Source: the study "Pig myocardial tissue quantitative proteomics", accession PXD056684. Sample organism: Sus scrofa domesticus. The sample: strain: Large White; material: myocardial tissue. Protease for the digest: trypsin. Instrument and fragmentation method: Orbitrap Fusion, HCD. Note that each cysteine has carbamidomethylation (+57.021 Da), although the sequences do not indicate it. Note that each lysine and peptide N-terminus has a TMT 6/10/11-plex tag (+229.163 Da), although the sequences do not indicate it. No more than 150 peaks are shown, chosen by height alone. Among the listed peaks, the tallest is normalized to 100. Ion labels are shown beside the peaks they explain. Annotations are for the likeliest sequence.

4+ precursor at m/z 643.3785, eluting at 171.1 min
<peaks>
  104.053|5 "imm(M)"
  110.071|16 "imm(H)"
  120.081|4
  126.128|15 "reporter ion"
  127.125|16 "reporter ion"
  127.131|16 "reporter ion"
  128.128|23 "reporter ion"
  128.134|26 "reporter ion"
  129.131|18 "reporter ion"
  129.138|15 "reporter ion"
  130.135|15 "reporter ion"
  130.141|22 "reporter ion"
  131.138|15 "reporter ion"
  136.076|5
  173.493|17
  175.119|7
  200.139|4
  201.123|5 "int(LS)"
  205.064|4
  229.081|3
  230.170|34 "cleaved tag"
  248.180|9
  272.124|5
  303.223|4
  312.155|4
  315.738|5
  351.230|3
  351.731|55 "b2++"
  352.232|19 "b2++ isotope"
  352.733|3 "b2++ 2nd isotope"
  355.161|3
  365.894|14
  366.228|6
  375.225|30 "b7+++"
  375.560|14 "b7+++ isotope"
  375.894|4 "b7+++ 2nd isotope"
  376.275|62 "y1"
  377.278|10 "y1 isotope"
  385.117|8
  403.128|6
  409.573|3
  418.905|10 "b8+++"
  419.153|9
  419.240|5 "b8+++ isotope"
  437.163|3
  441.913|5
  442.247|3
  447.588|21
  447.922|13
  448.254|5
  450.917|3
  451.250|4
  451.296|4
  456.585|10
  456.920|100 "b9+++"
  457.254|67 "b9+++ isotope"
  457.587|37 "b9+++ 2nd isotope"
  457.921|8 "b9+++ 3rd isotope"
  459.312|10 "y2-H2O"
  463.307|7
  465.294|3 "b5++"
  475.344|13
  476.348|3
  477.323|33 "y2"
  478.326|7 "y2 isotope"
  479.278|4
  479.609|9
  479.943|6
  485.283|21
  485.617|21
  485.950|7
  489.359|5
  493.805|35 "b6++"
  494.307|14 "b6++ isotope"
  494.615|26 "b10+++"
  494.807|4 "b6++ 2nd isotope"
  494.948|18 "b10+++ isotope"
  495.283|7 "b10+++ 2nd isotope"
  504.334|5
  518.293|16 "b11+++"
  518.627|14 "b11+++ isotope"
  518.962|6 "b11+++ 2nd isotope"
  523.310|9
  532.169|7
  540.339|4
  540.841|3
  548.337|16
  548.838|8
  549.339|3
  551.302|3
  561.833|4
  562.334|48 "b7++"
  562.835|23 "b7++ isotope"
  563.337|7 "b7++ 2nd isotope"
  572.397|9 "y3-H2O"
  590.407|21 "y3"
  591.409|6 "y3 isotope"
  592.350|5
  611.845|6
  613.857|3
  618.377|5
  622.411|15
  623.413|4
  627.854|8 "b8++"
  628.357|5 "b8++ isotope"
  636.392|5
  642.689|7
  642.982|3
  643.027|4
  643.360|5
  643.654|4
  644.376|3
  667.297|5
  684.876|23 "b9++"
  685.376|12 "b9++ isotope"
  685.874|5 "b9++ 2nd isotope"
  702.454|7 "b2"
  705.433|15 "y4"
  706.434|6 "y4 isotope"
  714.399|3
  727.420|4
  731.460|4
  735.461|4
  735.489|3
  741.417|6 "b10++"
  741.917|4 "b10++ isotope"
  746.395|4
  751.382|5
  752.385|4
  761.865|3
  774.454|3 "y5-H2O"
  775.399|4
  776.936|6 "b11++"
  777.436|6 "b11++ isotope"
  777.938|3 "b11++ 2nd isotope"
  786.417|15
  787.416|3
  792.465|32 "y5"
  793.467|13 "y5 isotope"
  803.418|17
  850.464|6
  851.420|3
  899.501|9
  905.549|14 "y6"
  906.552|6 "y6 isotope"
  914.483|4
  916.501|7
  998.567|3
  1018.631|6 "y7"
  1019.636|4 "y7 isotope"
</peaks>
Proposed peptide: KN(+0.98)GGLGHMNIALLSDLTK
Posterior probability: 99%
Modifications: deamidation on N2
Molecular formula: C105[13C]12H199N26[15N]3O32S
Bond coverage: 14 of 17
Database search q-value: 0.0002